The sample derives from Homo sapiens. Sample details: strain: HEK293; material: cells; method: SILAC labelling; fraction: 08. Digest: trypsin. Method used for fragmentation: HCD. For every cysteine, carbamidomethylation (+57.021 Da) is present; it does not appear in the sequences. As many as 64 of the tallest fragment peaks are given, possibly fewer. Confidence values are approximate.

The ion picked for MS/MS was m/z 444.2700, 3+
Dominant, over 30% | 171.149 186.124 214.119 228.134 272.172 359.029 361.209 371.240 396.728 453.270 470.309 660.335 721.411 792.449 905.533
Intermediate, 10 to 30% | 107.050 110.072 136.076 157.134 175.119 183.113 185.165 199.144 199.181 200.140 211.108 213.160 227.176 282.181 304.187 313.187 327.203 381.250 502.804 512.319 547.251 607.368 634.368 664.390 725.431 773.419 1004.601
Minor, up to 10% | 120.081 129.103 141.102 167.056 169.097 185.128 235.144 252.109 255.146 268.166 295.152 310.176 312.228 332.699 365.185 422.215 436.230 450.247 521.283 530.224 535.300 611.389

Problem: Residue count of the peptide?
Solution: 13 residues in total.

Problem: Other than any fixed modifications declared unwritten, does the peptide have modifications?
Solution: Negative.

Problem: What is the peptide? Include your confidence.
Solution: INVVLAGGHVVPR
Confidence in the match: 99%
Alternative assignments: none close

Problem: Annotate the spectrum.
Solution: y1 (175.119), y2 (272.172), y3 (371.240), y3^2+ (186.124), y4 (470.309), y5 (607.368), y5^2+ (304.187), y6 (664.390), y6^2+ (332.699), y7 (721.411), y7^2+ (361.209), y8 (792.449), y8^2+ (396.728), y9 (905.533), y9^2+ (453.270), y10 (1004.601), y10^2+ (502.804), b2 (228.134), b3 (327.203), y2-NH3 (255.146), b2-NH3 (211.108), b3-NH3 (310.176), a2 (200.140), internal LA-CO (157.134), internal VV-CO (171.149), internal LA (185.128), internal VL-CO (185.165), internal VV (199.144), internal VL (213.160), internal NV (214.119), internal GGH (252.109), internal VVL (312.228), internal NVV (313.187), H immonium (110.072)

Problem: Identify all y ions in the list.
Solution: y1, y2, y3, y4, y5, y6, y7, y8, y9 and y10.

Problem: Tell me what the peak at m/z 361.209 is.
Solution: m/z 361.209 represents y7^2+, namely the last 7 residues (GGHVVPR), charge 2+.

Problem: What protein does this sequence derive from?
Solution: PAS domain-containing serine/threonine-protein kinase (PASK, Q96RG2), residues 439 to 451.

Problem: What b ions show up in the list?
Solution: b2 and b3.